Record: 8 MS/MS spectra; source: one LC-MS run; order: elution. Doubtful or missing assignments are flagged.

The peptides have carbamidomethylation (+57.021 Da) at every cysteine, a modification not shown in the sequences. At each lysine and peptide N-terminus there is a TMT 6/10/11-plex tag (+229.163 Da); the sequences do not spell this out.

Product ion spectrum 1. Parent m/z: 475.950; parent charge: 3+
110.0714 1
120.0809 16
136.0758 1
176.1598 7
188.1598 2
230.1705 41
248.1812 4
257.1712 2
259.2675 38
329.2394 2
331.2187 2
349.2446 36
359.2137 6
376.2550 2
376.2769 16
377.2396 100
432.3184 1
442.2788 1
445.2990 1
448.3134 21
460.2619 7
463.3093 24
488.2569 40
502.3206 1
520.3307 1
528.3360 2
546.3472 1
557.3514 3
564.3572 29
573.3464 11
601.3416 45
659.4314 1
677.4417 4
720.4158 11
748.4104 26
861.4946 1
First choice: EELFITSK at M+1
Est. probability: 99%
Calculated mass: 1423.8328 Da
Matched intensity: 56%
Cleavages seen: 7 of 7
Source protein: Glyoxal reductase (yvgN, O32210)
Stretches of unproven order: none
Peak labels: 601.34 b3 | 230.17 cleaved tag | 488.26 b2 | 564.36 y3 | 748.41 b4 | 463.31 y2 | 376.28 y1 | 120.08 immonium F | 720.42 a4 | 573.35 a3 | 460.26 a2 | 359.21 b1 | 677.44 y4 | 331.22 a1 | 546.35 y3-H2O | 861.49 b5 | 445.30 y2-H2O | 659.43 y4-H2O

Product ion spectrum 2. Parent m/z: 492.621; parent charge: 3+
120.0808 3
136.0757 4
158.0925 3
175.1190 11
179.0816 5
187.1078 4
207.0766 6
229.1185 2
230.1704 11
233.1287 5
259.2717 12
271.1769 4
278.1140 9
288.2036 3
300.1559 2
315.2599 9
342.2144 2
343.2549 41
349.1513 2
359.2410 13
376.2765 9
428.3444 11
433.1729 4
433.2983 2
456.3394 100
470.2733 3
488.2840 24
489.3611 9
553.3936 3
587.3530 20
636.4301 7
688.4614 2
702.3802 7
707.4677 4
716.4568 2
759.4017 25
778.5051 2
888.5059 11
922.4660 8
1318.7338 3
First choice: LIPYGDVEALR at M+1
Est. probability: 99%
Calculated mass: 1473.8394 Da
Matched intensity: 80%
Cleavages seen: 10 of 10
Source protein: Ornithine aminotransferase (rocD, P38021)
Stretches of unproven order: none
Peak labels: 456.34 b2 | 343.25 b1 | 759.40 y7 | 488.28 y4 | 587.35 y5 | 359.24 y3 | 230.17 cleaved tag | 175.12 y1 | 888.51 b6 | 428.34 a2 | 315.26 a1 | 922.47 y8 | 702.38 y6 | 136.08 immonium Y | 271.18 y2-NH3 | 433.17 internal PYGD | 470.27 y4-H2O | 158.09 y1-NH3 | 288.20 y2 | 553.39 b3 | 716.46 b4 | 229.12 internal VE | 342.21 y3-NH3 | 300.16 internal VEA | 688.46 a4

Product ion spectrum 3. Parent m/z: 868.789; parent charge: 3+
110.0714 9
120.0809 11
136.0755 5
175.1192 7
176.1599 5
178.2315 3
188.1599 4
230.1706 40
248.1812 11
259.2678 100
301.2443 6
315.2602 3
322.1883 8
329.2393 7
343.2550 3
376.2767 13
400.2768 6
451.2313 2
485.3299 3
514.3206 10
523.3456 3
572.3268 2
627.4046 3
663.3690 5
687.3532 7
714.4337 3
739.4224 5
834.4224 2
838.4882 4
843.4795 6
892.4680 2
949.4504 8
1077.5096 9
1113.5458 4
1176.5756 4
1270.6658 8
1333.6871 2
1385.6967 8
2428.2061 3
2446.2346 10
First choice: VANISEFLDDKMTTEEFR at M+1
Est. probability: 99%
Calculated mass: 2602.3354 Da
Matched intensity: 36%
Cleavages seen: 11 of 17
Source protein: Lipoate-protein ligase LplJ (lplJ, O07608)
Stretches of unproven order: F7-D9, K11-E15
Peak labels: 230.17 cleaved tag | 120.08 immonium F | 514.32 b3 | 322.19 y2 | 1270.67 y8 | 1385.70 y9 | 329.24 b1 | 175.12 y1 | 301.24 a1 | 400.28 b2 | 843.48 b6 | 627.40 b4 | 714.43 b5 | 1333.69 b10 | 451.23 y3

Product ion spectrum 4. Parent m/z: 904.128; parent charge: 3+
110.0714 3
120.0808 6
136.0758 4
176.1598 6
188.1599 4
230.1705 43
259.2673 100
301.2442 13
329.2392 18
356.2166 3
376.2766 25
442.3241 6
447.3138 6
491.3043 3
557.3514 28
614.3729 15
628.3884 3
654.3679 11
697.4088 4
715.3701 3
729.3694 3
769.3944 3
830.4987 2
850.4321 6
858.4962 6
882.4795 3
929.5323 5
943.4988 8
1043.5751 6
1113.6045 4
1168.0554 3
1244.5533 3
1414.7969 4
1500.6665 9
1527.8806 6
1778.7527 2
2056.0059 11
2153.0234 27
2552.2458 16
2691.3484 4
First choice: VIDGPFANFTGSIEEIDYDK, carrying a sodium ion in place of a proton (+21.982 Da) at an undetermined site
Est. probability: 90%
Source protein: Transcription termination/antitermination protein NusG (nusG, Q06795)
Peak labels: 230.17 cleaved tag | 557.35 b3 | 376.28 y1 | 329.24 b1 | 614.37 b4 | 301.24 a1 | 654.37 y3 | 858.50 b6 | 120.08 immonium F | 1043.58 b8 | 442.32 b2 | 929.53 b7 | 136.08 immonium Y | 769.39 y4 | 491.30 y2 | 882.48 y5 | 830.50 a6

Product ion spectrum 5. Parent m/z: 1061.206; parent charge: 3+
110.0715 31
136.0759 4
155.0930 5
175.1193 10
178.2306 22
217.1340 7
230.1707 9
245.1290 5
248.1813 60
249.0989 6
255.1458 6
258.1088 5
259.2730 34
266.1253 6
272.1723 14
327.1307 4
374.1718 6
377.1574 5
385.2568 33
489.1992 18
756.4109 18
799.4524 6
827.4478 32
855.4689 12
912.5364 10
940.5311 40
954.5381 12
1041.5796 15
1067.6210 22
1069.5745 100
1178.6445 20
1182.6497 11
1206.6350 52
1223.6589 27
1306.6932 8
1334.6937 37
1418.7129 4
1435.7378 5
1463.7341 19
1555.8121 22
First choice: QTN[-17.0265]LSALEHQEYPFEDLVNQLDLPR
Est. probability: 40%
Close rivals: Q[-17.0265]TNLSALEHQEYPFEDLVNQLDLPR [30%]
These differ only in where the modification sits.
Peak labels (top candidate): 1069.57 b8 | 1206.64 b9 | 940.53 b7 | 1334.69 b10 | 385.26 y3 | 827.45 b6 | 110.07 immonium H | 1555.81 y13 | 1067.62 y9 | 1178.64 a9 | 1463.73 b11 | 489.20 internal PFED | 756.41 b5 | 1041.58 a8 | 272.17 y2 | 855.47 y7 | 954.54 y8 | 1182.65 y10 | 912.54 a7 | 175.12 y1 | 230.17 cleaved tag | 1306.69 a10 | 217.13 internal PF-CO | 799.45 a6 | 374.17 internal PFE | 266.13 internal HQ | 255.15 y2-NH3 | 245.13 internal PF | 1435.74 a11 | 258.11 internal QE | 136.08 immonium Y

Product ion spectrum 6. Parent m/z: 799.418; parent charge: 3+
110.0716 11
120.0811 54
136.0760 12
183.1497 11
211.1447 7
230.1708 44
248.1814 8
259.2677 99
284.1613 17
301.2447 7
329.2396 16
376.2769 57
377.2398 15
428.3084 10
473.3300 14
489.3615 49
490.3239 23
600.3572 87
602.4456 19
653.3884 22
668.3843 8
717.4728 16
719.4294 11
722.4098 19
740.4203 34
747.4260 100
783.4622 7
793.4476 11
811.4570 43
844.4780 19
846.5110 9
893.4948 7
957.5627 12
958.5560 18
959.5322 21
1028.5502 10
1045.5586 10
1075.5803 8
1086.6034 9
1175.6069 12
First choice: FLYSAFSEFN[+0.9840]NEDIIK
Est. probability: 55%
Close rivals: FLYSAFSEFNN[+0.9840]EDIIK [40%]
These differ only in where the modification sits.
Source protein: Uncharacterized protein YtfP (ytfP, Q795R8)
Peak labels (top candidate): 376.28 y1 | 120.08 immonium F | 489.36 y2 | 230.17 cleaved tag | 811.46 b5 | 740.42 b4 | 490.32 b2 | 653.39 b3 | 722.41 b4-H2O | 602.45 y3 | 717.47 y4 | 377.24 b1 | 136.08 immonium Y | 793.45 b5-H2O | 1045.56 b7 | 846.51 y5 | 1075.58 y7 | 783.46 a5

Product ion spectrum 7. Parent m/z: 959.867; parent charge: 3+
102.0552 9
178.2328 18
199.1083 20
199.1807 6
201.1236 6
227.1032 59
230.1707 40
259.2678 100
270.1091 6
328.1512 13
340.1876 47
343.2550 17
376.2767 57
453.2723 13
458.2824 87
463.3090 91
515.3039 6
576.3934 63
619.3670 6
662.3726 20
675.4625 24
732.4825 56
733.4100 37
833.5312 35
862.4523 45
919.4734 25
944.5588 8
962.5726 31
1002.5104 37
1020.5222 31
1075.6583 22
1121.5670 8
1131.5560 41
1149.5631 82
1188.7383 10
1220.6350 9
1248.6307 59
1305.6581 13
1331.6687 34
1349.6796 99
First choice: LN[+0.9840]GFAEGTEVTPELLLETGVISK at M+1
Est. probability: 90%
Calculated mass: 2875.5836 Da
Matched intensity: 89%
Cleavages seen: 20 of 22
Source protein: Large ribosomal subunit protein uL15 (rplO, P19946)
Stretches of unproven order: P12-L14
Peak labels: 1349.68 b11 | 463.31 y2 | 458.28 b2 | 1149.56 b9 | 576.39 y3 | 227.10 internal PE | 1248.63 b10 | 376.28 y1 | 732.48 y5 | 340.19 internal PEL | 862.45 b6 | 1131.56 b9-H2O | 230.17 cleaved tag | 1002.51 b8-H2O | 733.41 b5 | 833.53 y6 | 1331.67 b11-H2O | 1020.52 b8 | 962.57 y7 | 919.47 b7 | 675.46 y4 | 1075.66 y8 | 662.37 b4 | 199.11 internal TP | 343.26 b1 | 453.27 internal PELL | 328.15 internal TPE | 1188.74 y9 | 102.06 immonium E | 1220.64 a10 | 1121.57 a9 | 944.56 y7-H2O | 515.30 b3 | 201.12 internal VT

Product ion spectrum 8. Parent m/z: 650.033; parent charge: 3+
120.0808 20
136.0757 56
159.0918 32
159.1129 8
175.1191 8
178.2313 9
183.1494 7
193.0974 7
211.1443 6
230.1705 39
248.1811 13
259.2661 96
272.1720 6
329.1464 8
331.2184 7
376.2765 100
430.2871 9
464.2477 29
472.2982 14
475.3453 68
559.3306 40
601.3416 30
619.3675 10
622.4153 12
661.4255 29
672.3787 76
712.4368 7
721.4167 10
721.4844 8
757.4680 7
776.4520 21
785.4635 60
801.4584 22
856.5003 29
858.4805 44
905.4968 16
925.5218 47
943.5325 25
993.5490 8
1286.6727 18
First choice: LEEALASVEDWVK at M+1
Est. probability: 99%
Calculated mass: 1946.0766 Da
Matched intensity: 58%
Cleavages seen: 11 of 12
Source protein: Alanine--tRNA ligase (alaS, O34526)
Stretches of unproven order: L1-E2
Peak labels: 376.28 y1 | 672.38 b4 | 475.35 y2 | 785.46 b5 | 925.52 b7-H2O | 230.17 cleaved tag | 159.09 immonium W | 601.34 b3 | 856.50 b6 | 661.43 y3 | 943.53 b7 | 776.45 y4 | 1286.67 b10 | 905.50 y5 | 472.30 b2 | 757.47 a5 | 331.22 y3^2+

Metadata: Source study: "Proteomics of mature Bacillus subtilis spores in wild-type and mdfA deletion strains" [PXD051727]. The material is from Bacillus subtilis PY79. The sample: strain: PY79; material: mature spores; extract: high pH reversed-phase peptide fraction; fraction: 4. The proteins underwent trypsin digestion. Spectra from Orbitrap Fusion.